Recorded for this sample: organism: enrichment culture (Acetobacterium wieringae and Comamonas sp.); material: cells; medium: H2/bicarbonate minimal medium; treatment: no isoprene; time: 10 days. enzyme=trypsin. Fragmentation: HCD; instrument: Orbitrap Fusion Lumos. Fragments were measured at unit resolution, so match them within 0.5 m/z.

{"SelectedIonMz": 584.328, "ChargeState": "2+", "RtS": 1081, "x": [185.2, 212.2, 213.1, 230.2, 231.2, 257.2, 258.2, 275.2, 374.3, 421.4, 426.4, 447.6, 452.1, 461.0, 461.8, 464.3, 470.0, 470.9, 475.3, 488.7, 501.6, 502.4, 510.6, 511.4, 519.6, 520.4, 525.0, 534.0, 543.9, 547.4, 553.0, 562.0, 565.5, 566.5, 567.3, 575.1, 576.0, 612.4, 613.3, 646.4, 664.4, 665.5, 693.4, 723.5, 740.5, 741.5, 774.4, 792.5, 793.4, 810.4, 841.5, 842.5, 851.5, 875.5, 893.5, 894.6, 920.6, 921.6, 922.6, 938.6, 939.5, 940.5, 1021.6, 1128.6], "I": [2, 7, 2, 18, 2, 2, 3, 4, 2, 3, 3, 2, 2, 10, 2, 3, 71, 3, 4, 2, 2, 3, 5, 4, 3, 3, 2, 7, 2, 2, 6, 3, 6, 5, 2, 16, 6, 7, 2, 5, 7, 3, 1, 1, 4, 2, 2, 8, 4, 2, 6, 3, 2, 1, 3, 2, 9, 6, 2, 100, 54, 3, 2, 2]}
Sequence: TKPTQHTVQK, probability 99%
Formula: C50H86N16O16; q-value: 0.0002; Measured neutral mass: 1166.641 Da; Residues the ladder does not order: none
Fragment assignments: y(8) = 938.6, y(8)++ = 470.0, y(8) 13C = 939.5, b(2) = 230.2, p-H2O++ = 575.1, y(8)-H2O++ = 461.0, y(8)-H2O = 920.6, b(2)-H2O = 212.2, y(5) = 612.4, y(9)++ = 534.0, y(7) = 841.5, y(4) = 475.3, y(6) = 740.5, y(2) = 275.2, b(8) = 893.5, y(2)-NH3 = 258.2, y(7)++ = 421.4, y(7) 13C = 842.5, b(9) = 1021.6, y(5) 13C = 613.3, y(3) = 374.3, y(6) 13C = 741.5, b(8) 13C = 894.6, b(6) = 693.4, b(8)-H2O = 875.5